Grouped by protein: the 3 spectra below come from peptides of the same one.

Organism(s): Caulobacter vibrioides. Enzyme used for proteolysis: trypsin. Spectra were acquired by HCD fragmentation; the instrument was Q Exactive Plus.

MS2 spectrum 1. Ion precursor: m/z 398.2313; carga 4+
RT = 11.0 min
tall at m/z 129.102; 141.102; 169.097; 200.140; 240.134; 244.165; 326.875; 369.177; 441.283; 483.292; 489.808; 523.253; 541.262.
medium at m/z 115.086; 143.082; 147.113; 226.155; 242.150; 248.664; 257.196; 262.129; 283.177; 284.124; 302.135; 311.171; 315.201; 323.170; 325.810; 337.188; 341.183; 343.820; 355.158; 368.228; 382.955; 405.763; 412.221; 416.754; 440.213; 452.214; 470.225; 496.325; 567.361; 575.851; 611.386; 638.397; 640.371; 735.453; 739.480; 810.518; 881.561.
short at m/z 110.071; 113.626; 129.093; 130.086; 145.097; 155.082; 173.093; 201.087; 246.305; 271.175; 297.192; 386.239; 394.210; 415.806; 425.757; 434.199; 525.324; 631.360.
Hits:
  APAAETAPAAKKPAAPK | 99%
Ion assignments:
* 147.113 = y1
* 244.165 = y2
* 315.201 = y3
* 386.239 = y4
* 483.292 = y5
* 242.150 = y5 2+
* 611.386 = y6
* 739.480 = y7
* 810.518 = y8
* 405.763 = y8 2+
* 881.561 = y9
* 441.283 = y9 2+
* 489.808 = y10 2+
* 326.875 = y10 3+
* 525.324 = y11 2+
* 575.851 = y12 2+
* 640.371 = y13 2+
* 169.097 = b2
* 240.134 = b3
* 311.171 = b4
* 440.213 = b5
* 541.262 = b6
* 129.102 = y1-H2O
* 130.086 = y1-NH3
* 226.155 = y2-H2O
* 297.192 = y3-H2O
* 368.228 = y4-H2O
* 631.360 = y13-H2O 2+
* 523.253 = b6-H2O
* 141.102 = a2
* 283.177 = a4
* 412.221 = a5
* 115.086 = int(AA-CO)
* 143.082 = int(AA)
* 145.097 = int(TA-CO)
* 155.082 = int(TA-H2O)
* 173.093 = int(TA)
* 200.140 = int(AK)
* 201.087 = int(AE)
* 257.196 = int(KK)
* 271.175 = int(AAK)
* 284.124 = int(AET-H2O)
* 302.135 = int(AET)
* 337.188 = int(PAAP)
* 341.183 = int(TAPA)
* 369.177 = int(PAAE)
* 470.225 = int(PAAET)
* 496.325 = int(PAAKK)

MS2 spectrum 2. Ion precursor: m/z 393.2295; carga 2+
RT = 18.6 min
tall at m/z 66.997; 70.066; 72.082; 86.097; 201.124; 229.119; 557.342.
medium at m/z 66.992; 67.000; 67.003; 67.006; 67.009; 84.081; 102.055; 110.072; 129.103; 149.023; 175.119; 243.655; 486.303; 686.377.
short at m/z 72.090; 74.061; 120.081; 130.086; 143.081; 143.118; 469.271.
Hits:
  VEAPTIR | 95%
Ion assignments:
* 175.119 = y1
* 486.303 = y4
* 243.655 = y4 2+
* 557.342 = y5
* 686.377 = y6
* 229.119 = b2
* 469.271 = y4-NH3
* 201.124 = a2
* 70.066 = imm P
* 72.082 = imm V
* 74.061 = imm T
* 86.097 = imm L/I
* 102.055 = imm E

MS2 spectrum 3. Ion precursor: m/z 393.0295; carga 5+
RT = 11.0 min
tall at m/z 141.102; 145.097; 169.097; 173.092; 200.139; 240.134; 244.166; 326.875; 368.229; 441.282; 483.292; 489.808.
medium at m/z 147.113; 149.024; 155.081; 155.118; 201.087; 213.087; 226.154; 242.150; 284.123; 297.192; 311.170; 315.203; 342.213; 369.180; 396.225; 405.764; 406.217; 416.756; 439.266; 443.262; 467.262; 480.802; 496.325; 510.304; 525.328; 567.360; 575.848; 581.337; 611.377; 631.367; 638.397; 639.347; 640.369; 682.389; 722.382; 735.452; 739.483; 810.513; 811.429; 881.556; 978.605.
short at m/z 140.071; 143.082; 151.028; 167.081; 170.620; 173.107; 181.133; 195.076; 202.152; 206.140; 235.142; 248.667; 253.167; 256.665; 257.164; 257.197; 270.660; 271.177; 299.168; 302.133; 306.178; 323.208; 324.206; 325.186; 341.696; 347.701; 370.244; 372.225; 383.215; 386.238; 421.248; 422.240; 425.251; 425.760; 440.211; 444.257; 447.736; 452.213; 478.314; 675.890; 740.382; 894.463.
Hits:
  TAAKAPAAETAPAAKKPAAPK | 99%
Ion assignments:
* 147.113 = y1
* 244.166 = y2
* 315.203 = y3
* 386.238 = y4
* 483.292 = y5
* 242.150 = y5 2+
* 739.483 = y7
* 370.244 = y7 2+
* 810.513 = y8
* 405.764 = y8 2+
* 881.556 = y9
* 441.282 = y9 2+
* 978.605 = y10
* 489.808 = y10 2+
* 326.875 = y10 3+
* 525.328 = y11 2+
* 575.848 = y12 2+
* 640.369 = y13 2+
* 675.890 = y14 2+
* 173.092 = b2
* 372.225 = b4
* 443.262 = b5
* 270.660 = b6 2+
* 306.178 = b7 2+
* 682.389 = b8
* 341.696 = b8 2+
* 811.429 = b9
* 406.217 = b9 2+
* 226.154 = y2-H2O
* 297.192 = y3-H2O
* 368.229 = y4-H2O
* 631.367 = y13-H2O 2+
* 155.081 = b2-H2O
* 425.251 = b5-H2O
* 894.463 = b10-H2O
* 447.736 = b10-H2O 2+
* 145.097 = a2
* 141.102 = int(AP-CO)
* 143.082 = int(AA)
* 169.097 = int(AP)
* 200.139 = int(AK)
* 201.087 = int(AE)
* 240.134 = int(APA)
* 257.197 = int(KK)
* 271.177 = int(AAK)
* 284.123 = int(AET-H2O)
* 302.133 = int(AET)
* 311.170 = int(APAA)
* 342.213 = int(AAKA)
* 496.325 = int(PAAKK)

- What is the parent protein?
  Esterase lipase family protein FzeB (fzeB, A0A0H3CDE1).

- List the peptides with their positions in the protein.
  VEAPTIR (32-38), TAAKAPAAETAPAAKKPAAPK (375-395), APAAETAPAAKKPAAPK (379-395).

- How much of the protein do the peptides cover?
  28 of its 438 residues (6%).